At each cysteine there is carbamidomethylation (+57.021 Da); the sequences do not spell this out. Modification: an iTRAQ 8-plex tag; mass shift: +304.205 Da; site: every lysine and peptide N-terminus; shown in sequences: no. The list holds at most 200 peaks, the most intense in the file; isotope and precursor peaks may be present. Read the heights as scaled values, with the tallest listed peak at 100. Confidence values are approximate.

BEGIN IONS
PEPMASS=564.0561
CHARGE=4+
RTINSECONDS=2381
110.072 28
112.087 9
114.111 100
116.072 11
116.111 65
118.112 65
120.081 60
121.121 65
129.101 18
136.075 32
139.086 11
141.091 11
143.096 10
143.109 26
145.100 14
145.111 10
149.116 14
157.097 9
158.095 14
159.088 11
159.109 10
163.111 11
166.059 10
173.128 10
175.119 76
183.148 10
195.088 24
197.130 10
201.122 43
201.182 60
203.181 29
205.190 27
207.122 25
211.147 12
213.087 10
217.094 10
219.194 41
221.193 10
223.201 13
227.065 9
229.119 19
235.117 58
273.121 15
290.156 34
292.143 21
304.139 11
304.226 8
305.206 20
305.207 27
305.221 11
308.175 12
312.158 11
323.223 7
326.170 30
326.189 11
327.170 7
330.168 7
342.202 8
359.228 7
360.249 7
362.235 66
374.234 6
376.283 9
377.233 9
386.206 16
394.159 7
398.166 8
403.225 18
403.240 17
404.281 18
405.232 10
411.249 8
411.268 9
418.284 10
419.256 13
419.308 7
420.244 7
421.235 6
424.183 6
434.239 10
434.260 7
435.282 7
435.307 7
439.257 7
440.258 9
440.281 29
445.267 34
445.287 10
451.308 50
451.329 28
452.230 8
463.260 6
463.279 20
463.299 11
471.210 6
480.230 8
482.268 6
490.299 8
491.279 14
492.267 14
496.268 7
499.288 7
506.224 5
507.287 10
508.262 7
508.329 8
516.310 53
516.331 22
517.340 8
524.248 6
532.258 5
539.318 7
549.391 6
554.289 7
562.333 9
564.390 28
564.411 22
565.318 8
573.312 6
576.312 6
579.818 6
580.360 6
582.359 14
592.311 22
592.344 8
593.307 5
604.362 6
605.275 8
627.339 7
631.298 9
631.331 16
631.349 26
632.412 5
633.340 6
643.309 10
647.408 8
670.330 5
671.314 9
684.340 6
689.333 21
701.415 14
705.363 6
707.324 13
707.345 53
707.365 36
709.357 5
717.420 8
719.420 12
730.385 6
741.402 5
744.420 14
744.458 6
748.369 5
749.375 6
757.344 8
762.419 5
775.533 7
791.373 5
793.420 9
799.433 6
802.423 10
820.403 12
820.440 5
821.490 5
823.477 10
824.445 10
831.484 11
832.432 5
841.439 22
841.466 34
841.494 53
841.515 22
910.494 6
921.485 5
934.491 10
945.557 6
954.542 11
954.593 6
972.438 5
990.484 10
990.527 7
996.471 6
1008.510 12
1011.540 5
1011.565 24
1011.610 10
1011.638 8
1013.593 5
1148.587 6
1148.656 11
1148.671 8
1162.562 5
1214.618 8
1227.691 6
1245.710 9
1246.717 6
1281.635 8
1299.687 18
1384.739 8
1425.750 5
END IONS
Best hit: GTEDITSPHGIPLDLLDR (0.99)
PTMs: only the fixed ones
Formula: C91[13C]7H161N26[15N]O33
Calculated monoisotopic mass: 2252.1955 Da
Precursor error: -0.1 ppm
Matched intensity: 34%
Protein's organism: Felis catus
Peaks accounted for: reporter 114.111, y1 175.119, b1 362.235, reporter 118.112, reporter 121.121, reporter 116.111, b4 707.345, y4 516.310, y7 841.466, b2-18 445.267, int PLD 326.170, immonium H 110.072, y5 631.349, y9 1011.565, b3 592.311, b4-18 689.333, b2 463.279, y3 403.225, y17^3+ 631.331, y3-17 386.206, y2-17 273.121, y1-17 158.095, y6 744.420, b7 1008.510, y10 1148.656, y8 954.542, y7-18 823.477, b7-18 990.484, b5-18 802.423, y7-17 824.445, immonium R-17 112.087, y11 1245.710, int LDL 342.202, b10-18 1281.635, y4-17 499.288, int PLD isotope 327.170, a2 435.282, y7^2+ 421.235, y11 isotope 1246.717, y11-18 1227.691, b5 820.440, b6 921.485

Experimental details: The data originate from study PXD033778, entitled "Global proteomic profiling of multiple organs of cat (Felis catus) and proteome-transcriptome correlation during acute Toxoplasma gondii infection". Organism(s): Felis catus. Sample details: time: 7 days post-infection. The digestion used trypsin. Instrument used: TripleTOF 5600.